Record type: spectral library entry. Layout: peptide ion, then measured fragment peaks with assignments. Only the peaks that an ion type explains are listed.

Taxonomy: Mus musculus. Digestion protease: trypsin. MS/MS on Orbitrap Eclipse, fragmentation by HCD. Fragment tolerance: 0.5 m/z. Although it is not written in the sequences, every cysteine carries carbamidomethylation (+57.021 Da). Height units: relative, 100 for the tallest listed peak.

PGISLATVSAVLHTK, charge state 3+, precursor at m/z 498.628
268.13 = 8 "b3+"
320.70 = 12 "b7++"
355.05 = 14 "b4+"
378.27 = 31 "y7++"
385.22 = 23 "y3+"
404.66 = 8 "b9-H2O++"
428.16 = 8 "y8++"
450.29 = 8 "b5-H2O+"
468.29 = 15 "b5+"
492.73 = 19 "precursor-H2O+++"
521.30 = 8 "b6-H2O+"
539.39 = 30 "b6+"
579.26 = 8 "y5-H2O+"
597.49 = 33 "y5+"
640.44 = 38 "b7+"
668.57 = 37 "y6+"
755.42 = 100 "y7+"
756.47 = 30 "y7+ 13C"
854.50 = 15 "y8+"
955.72 = 9 "y9+"
Confidence: near certain